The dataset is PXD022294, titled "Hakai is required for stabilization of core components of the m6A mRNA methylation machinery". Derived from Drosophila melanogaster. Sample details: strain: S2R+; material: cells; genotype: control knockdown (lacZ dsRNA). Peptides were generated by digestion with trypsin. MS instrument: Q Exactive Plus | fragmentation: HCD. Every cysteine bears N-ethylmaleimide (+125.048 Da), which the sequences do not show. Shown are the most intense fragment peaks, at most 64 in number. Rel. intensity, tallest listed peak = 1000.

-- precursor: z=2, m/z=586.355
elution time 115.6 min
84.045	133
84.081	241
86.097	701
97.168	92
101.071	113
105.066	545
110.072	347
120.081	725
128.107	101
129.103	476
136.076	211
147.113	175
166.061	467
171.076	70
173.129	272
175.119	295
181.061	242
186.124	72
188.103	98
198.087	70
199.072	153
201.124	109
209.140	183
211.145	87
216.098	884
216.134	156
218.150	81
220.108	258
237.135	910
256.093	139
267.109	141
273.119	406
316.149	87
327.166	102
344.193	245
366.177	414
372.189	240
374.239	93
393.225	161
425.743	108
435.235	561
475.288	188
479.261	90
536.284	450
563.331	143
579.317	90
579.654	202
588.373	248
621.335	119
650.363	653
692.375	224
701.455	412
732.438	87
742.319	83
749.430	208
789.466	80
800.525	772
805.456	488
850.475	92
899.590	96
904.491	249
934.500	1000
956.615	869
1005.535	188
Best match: SQGVVILTGVAK (confident)
Modifications: none | Explained intensity: 39% | Bonds covered: 9 of 11 | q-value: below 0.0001 | Observed mass: 1170.695 Da
Peak labels:
- 84.05: Imm-Q-NH3
- 84.08: Imm-K-NH3
- 86.10: Imm-L/I
- 101.07: Imm-Q
- 129.10: y1-H2O
- 147.11: y1
- 188.10: a2
- 198.09: b2-H2O
- 199.07: b2-NH3
- 201.12: y2-NH3
- 216.10: b2
- 218.15: y2
- 256.09: b3-NH3
- 273.12: b3
- 344.19: a4
- 372.19: b4
- 374.24: y4
- 475.29: y5
- 588.37: y6
- 701.46: y7
- 800.53: y8
- 899.59: y9
- 956.62: y10